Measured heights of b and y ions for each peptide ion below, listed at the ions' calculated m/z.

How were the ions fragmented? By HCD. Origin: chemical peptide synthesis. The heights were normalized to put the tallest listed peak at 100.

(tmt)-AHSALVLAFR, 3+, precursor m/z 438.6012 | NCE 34
175.119	26	y1
219.637	48	b2++
263.153	79	b3++
298.671	86	b4++
301.207	21	b1
322.187	11	y2
355.213	30	b5++
393.224	47	y3
404.748	4	b6++
438.266	41	b2
506.309	100	y4
525.298	17	b3
596.335	48	b4
605.377	68	y5
709.419	16	b5
718.461	33	y6
789.498	8	y7
808.488	2	b6
876.530	3	y8

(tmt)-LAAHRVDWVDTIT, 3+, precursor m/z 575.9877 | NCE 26
120.066	33	y1
233.150	9	y2
343.254	1	b1
389.748	1	b5++
496.796	13	b7++
589.835	11	b8++
639.369	16	b9++
696.883	44	b10++
747.407	100	b11++
803.949	21	b12++

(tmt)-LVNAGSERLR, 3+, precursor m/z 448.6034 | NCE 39
175.119	73	y1
222.656	34	y3++
287.177	5	y4++
288.203	27	y2
330.693	6	y5++
343.254	100	b1
359.204	9	y6++
394.722	13	y7++
442.323	91	b2
444.304	8	y3
451.744	23	y8++
501.278	48	y9++
528.804	31	b8++
556.366	84	b3
573.347	3	y4
585.346	13	b9++
627.403	7	b4
660.379	3	y5
684.424	8	b5
717.400	9	y6
788.437	5	y7
900.499	4	b7
902.480	9	y8
1001.549	3	y9

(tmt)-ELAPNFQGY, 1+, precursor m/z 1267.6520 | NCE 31
359.213	27	b1
367.161	1	y3
472.297	55	b2
514.230	2	y4
543.334	100	b3
640.387	5	b4
725.325	21	y6
754.430	21	b5
796.362	6	y7
901.498	17	b6
1029.557	18	b7
1086.578	8	b8

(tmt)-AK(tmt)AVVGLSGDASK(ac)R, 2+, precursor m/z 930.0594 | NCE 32
175.119	30	y1
301.207	10	b1
432.257	6	y3
503.294	100	y4
549.376	5	b7++
658.465	15	b2
675.342	5	y6
678.916	19	b10++
729.502	20	b3
757.951	6	b12++
762.374	6	y7
779.959	15	y13++
828.571	24	b4
843.004	5	b13++
875.458	5	y8
927.639	24	b5
932.480	19	y9
984.661	8	b6
1031.548	15	y10
1097.745	8	b7
1130.616	9	y11
1184.777	5	b8
1201.654	15	y12
1356.825	35	b10

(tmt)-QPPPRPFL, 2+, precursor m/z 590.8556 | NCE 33
279.170	2	y2
358.229	100	b1
363.719	2	y6++
376.223	11	y3
403.248	24	b5++
412.245	5	y7++
455.282	6	b2
525.308	6	b7++
629.377	3	y5
726.430	7	y6
805.488	1	b5
823.482	75	y7

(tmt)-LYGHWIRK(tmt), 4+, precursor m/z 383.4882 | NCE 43
266.692	3	y2++
323.234	12	y3++
323.538	4	y5+++
343.254	100	b1
350.703	2	b4++
376.276	28	y1
416.274	34	y4++
484.803	6	y5++
506.318	36	b2
513.314	6	y6++
563.339	33	b3
594.846	2	y7++
700.398	3	b4

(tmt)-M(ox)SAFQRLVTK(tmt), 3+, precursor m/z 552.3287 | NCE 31
376.276	33	y1
477.323	100	y2
483.755	33	b6++
576.392	67	y3
596.374	67	y8++
639.890	67	y9++
689.476	67	y4

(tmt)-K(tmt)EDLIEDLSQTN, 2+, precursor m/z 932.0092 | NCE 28
133.061	8	y1
234.108	25	y2
362.167	12	y3
449.199	8	y4
562.283	5	y5
587.428	5	b1
593.858	16	b6++
651.371	100	b7++
677.310	2	y6
707.913	48	b8++
716.471	5	b2
751.429	38	b9++
815.459	56	b10++
831.498	27	b3
865.982	48	b11++
944.582	7	b4
1032.521	2	y9
1057.666	10	b5
1186.708	6	b6
1301.735	12	b7
1414.819	9	b8
1501.851	6	b9
1629.910	2	b10

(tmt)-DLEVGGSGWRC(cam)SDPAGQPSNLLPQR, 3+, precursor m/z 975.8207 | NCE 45
175.119	59	y1
303.178	6	y2
345.197	100	b1
400.230	45	y3
458.281	29	b2
513.314	12	y4
587.324	81	b3
626.398	6	y5
643.838	6	b10++
686.392	20	b4
740.441	4	y6
743.414	15	b5
800.435	14	b6
824.883	23	b13++
887.467	7	b7
924.526	21	y8
937.439	5	b16++
944.489	20	b8
991.487	4	y17++
1109.606	5	y10
1277.696	44	y12

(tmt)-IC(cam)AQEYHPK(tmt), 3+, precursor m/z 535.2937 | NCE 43
237.168	5	y2++
305.697	2	y3++
343.254	14	b1
376.276	28	y1
473.328	100	y2
503.285	21	b2
574.322	17	b3
610.387	3	y3
702.381	22	b4
831.423	29	b5
994.487	4	b6